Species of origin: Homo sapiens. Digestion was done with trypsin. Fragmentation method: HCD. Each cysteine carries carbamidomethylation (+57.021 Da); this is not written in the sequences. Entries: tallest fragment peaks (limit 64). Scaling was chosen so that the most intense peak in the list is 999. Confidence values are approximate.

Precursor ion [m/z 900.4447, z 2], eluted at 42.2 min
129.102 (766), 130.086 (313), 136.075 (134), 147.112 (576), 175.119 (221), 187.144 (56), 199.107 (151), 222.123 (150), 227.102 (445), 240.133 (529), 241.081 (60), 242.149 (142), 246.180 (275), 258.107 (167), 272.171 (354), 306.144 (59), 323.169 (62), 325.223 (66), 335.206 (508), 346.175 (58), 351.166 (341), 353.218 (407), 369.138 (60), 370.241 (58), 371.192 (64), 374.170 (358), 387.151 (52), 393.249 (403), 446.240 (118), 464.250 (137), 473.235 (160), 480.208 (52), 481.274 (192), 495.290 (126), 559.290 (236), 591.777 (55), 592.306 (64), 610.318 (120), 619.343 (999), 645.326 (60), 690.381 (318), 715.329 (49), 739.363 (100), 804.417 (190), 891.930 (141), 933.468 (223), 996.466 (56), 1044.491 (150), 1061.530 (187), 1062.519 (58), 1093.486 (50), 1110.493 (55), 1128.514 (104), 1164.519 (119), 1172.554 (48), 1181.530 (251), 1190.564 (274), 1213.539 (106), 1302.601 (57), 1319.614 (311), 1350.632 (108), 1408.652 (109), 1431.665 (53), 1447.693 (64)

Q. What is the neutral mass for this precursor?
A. The m/z less the proton mass (1.00728), all multiplied by 2, is 1798.875 Da.

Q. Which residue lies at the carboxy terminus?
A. Lysine, i.e. K.

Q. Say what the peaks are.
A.
| m/z | ion |
|---|---|
| 147.112 | y1 +K |
| 246.180 | y2 +V |
| 393.249 | y3 +F |
| 619.343 | y5 +PE |
| 690.381 | y6 +A |
| 804.417 | y7 +N |
| 933.468 | y8 +E |
| 1061.530 | y9 +Q |
| 1190.564 | y10 +E |
| 1319.614 | y11 +E |
| 240.133 | b2 +(-17.03)-QK |
| 353.218 | b3 +L |
| 481.274 | b4 +Q |
| 610.318 | b5 +E |
| 739.363 | b6 +E |
| 996.466 | b8 +QE |
| 1110.493 | b9 +N |
| 1181.530 | b10 +A |
| 129.102 | y1-H2O |
| 130.086 | y1-NH3 |
| 1044.491 | y9-NH3 |
| 1172.554 | y10-H2O |
| 1302.601 | y11-NH3 |
| 715.329 | y12-H2O++ |
| 222.123 | b2-H2O |
| 335.206 | b3-H2O |
| 464.250 | b4-NH3 |
| 592.306 | b5-H2O |
| 1093.486 | b9-NH3 |
| 1164.519 | b10-NH3 |
| 325.223 | a3 |
| 891.930 | prec-NH3++ |
| 199.107 | int(PE-CO) |
| 227.102 | int(PE) |
| 242.149 | int(LQ) |
| 258.107 | int(QE) |
| 369.138 | int(QEE-H2O) |
| 370.241 | int(KLQ) |
| 371.192 | int(LQE) |
| 374.170 | int(PEF) |
| 387.151 | int(QEE) |
| 473.235 | int(PEFV) |

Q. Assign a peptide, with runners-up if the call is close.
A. (-17.03)-QKLQEEQENAPEFVK, 99%

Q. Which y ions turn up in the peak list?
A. y1, y2, y3, y5, y6, y7, y8, y9, y10 and y11.

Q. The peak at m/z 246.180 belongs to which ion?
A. The ion y2 accounts for m/z 246.180: the last 2 residues (VK), charge 1+.